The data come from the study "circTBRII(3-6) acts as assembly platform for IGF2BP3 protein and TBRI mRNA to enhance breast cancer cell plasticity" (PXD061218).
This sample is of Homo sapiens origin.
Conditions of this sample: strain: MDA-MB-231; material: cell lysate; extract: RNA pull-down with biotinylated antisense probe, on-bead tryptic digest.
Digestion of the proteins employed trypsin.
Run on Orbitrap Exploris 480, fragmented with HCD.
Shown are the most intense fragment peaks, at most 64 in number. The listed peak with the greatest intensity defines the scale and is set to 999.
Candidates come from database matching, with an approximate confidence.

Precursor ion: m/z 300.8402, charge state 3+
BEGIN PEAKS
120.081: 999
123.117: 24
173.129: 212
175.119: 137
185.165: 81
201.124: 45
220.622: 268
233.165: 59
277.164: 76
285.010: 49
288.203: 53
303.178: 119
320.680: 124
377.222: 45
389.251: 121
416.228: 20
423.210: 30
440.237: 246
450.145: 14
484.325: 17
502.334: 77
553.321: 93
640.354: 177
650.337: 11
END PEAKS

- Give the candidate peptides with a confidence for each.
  {"FIHSQLR": "strong, 85%", "FISHQLR": "very weak, 15%"}
The order of two neighbouring residues is in doubt.

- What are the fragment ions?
  175.119 (y1), 288.203 (y2), 640.354 (y5), 320.680 (y5++), 377.222 (y6++), 233.165 (a2), 120.081 (imm(F))

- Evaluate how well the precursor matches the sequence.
  The theoretical value, m/z 300.8399, yields a relative error of +1.1 ppm.

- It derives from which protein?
  Translocating chain-associated membrane protein 2 (TRAM2, Q15035), residues 310 to 316.

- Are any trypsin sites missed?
  None.

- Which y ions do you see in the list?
  y1, y2, y5 and y6.